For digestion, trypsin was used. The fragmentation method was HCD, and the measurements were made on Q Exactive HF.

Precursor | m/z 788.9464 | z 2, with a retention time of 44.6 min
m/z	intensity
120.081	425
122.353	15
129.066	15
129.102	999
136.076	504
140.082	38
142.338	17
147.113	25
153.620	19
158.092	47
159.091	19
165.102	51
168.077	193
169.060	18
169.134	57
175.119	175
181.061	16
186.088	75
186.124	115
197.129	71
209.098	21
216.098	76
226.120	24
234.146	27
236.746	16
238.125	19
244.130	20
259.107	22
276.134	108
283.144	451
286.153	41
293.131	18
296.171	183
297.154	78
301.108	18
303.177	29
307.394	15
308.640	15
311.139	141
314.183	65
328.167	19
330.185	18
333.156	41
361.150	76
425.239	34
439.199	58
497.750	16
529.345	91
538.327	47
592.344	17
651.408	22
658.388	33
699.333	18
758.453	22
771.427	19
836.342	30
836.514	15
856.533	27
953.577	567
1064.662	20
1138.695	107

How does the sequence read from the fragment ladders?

The uncharged mass of the precursor at m/z 788.9464 (2+) is 1575.878 Da.

The y series is read from the C-terminus and starts from water plus a proton (19.018):
y1 175.119: +156.101 = R
y2 303.177: +128.058 = Q
y4 529.345: +226.168 = maybe L/I + L/I
y5 658.388: +129.043 = E
y7 856.533: +198.145 = maybe V + V
y8 953.577: +97.044 = P
y10 1138.695: +185.118 = a gap that may be G + K (this step gives no order)
From the final y ion to the whole peptide (MH+): 438.19 = a gap that this step does not resolve

Here is the b series, read from the N-terminus and starting from a proton (1.007):
b2 311.139: +310.132 = a gap that may be F + Y (this step gives no order)
b3 439.199: +128.060 = Q

That gives [310.132 Da]Q[185.118 Da]P[198.145 Da]E[226.168 Da]QR; these steps do not settle the rest.

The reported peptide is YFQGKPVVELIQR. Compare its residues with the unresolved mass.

310.132 = YF (calculated 310.132)
185.118 = GK (calculated 185.116)
198.145 = VV (calculated 198.137)
226.168 = LI (calculated 226.168)
Its calculated mass is 1575.877 Da, and the precursor gives 1575.878.

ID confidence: 99%
Peak labels: y1 at 175.12; y2 at 303.18; y4 at 529.35; y5 at 658.39; y7 at 856.53; y8 at 953.58; y10 at 1138.70; b2 at 311.14; b3 at 439.20; y1-NH3 at 158.09; y2-NH3 at 286.15; b2-H2O at 293.13; a2 at 283.14; int(PV-CO) at 169.13; int(QG) at 186.09; int(GK) at 186.12; int(PV) at 197.13; int(FQ) at 276.13; int(QGK) at 314.18; int(FQG) at 333.16; int(PVVE) at 425.24; int(PVVEL) at 538.33; int(PVVELI) at 651.41; immonium F at 120.08; immonium Y at 136.08